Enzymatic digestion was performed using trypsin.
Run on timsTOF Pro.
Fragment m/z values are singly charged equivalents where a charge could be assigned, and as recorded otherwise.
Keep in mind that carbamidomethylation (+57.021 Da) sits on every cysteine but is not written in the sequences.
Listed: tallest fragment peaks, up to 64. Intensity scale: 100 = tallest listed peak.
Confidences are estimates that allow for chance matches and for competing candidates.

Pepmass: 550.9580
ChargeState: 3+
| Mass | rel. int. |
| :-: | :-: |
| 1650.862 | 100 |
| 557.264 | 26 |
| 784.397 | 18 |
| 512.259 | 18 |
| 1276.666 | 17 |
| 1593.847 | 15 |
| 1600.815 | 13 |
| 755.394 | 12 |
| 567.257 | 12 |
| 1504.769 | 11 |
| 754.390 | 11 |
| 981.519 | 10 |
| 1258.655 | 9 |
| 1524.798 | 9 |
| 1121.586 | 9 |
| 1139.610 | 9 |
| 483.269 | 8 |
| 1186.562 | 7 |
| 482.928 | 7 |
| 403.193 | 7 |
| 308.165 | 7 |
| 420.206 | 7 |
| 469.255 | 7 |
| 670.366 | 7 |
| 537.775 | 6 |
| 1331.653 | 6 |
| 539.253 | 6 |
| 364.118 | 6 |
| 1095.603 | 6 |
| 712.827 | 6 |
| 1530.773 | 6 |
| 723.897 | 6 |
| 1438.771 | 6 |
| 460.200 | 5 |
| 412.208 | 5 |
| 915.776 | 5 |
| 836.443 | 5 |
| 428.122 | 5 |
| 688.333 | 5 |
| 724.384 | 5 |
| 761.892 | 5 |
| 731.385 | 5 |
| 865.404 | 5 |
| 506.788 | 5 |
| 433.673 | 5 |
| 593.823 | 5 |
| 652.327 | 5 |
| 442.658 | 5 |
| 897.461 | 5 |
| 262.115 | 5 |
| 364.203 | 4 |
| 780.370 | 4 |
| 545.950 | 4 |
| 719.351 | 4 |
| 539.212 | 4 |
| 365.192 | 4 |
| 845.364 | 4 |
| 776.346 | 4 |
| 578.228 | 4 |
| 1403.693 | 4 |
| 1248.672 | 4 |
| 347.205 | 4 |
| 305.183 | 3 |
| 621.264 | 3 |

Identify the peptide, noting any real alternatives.
GFGLHELLNIHN[Deamidated]SAK
Match confidence: firm, 98%

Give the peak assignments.
y3 at 305.183, y4 at 420.206, y5 at 557.264, y7 at 784.397, y10 at 1139.610, y11 at 1276.666, y13++ at 723.897, y13+++ at 482.928, y14 at 1593.847, b3 at 262.115, b5 at 512.259, b7 at 754.390, b9 at 981.519, b14 at 1504.769, y5-H2O at 539.253, y10-H2O at 1121.586, y11-H2O at 1258.655, precursor at 1650.862, internal-NIH at 365.192